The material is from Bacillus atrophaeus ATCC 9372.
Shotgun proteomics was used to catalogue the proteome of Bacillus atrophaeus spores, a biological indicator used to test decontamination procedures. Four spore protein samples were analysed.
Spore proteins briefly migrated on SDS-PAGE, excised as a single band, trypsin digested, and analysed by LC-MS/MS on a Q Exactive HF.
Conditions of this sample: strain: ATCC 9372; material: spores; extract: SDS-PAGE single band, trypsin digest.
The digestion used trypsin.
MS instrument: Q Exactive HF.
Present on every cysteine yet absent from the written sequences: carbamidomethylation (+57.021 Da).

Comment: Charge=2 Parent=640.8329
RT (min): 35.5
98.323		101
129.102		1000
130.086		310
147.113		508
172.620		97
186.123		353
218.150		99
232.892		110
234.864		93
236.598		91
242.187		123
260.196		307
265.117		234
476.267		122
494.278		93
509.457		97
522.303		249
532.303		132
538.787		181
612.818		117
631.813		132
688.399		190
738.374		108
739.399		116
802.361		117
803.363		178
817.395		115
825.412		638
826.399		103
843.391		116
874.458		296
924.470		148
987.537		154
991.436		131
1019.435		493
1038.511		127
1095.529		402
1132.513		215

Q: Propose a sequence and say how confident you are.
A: GKGNVSTDLAYR - 99%

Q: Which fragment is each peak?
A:
  522.303 y(4)
  738.374 y(6) +TD
  825.412 y(7) +S
  924.470 y(8) +V
  1038.511 y(9) +N
  1095.529 y(10) +G
  186.123 b(2) +GK
  631.813 p-18(2+)
Probably mixed in: EYLGEGVGKEAK/2 at m/z 640.33, with y(1) 147.113, y(2) 218.150, y(5) 532.303, y(7) 688.399, y(9) 874.458, y(10) 987.537